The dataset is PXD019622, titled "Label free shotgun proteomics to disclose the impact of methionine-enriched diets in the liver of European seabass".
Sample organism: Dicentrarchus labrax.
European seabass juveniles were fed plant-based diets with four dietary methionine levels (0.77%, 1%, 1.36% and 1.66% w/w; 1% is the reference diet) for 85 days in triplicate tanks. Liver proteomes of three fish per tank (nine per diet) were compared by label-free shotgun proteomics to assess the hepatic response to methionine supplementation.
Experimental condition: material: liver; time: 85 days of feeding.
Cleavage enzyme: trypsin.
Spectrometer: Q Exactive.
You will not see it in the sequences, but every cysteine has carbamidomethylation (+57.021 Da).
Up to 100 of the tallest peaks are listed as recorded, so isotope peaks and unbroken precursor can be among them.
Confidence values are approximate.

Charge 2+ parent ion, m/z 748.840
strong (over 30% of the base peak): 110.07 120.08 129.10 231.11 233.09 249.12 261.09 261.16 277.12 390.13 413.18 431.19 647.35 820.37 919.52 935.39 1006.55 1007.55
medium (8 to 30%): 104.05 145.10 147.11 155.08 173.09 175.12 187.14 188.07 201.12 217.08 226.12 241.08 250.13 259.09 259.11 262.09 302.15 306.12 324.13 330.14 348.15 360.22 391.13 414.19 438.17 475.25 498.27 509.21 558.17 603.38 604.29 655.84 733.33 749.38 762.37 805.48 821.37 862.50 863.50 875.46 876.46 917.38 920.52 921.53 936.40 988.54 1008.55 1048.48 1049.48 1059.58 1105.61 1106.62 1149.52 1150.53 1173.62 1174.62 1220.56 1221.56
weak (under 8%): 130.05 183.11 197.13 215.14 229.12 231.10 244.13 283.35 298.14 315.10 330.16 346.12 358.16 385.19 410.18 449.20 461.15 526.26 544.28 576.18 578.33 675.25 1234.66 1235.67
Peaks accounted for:
- a(2), 249.12
- y(8), 935.39
- y(7), 820.37
- b(2), 277.12
- y(2), 261.16
- Imm-F, 120.08
- y(1)-H2O, 129.10
- b(4)-H2O, 431.19
- y(9), 1048.48
- b(3)-H2O, 330.14
- y(8) M+1, 936.40
- y(9) M+1, 1049.48
- b(2)-H2O, 259.11
- y(4), 475.25
- y(10), 1149.52
- y(7) M+1, 821.37
- y(11), 1220.56
- y(5), 604.29
- b(3), 348.15
- y(11) M+1, 1221.56
- y(3), 360.22
- y(1), 147.11
- a(2) M+1, 250.13
- y(10) M+1, 1150.53
- y(8)-H2O, 917.38
- y(6), 733.33
- y(2)-NH3, 244.13
- int TLD, 330.16
- b(5)-H2O, 544.28
- int DSEE, 461.15
- b(4), 449.20
- int SEE, 346.12
- y(6)-H2O^2+, 358.16
Assignment: EFATLDSEEDVNK, probability 0.99
Elemental formula: C63H97N15O27 | Bonds covered: 11 of 12 | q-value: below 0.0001 | Protein: Malonyl-CoA decarboxylase, mitochondrial (mlycd, A0A8P4G8T6) | Residues: 277-289 | Observed mass: 1495.665 Da | Stretches of unproven order: E1-F2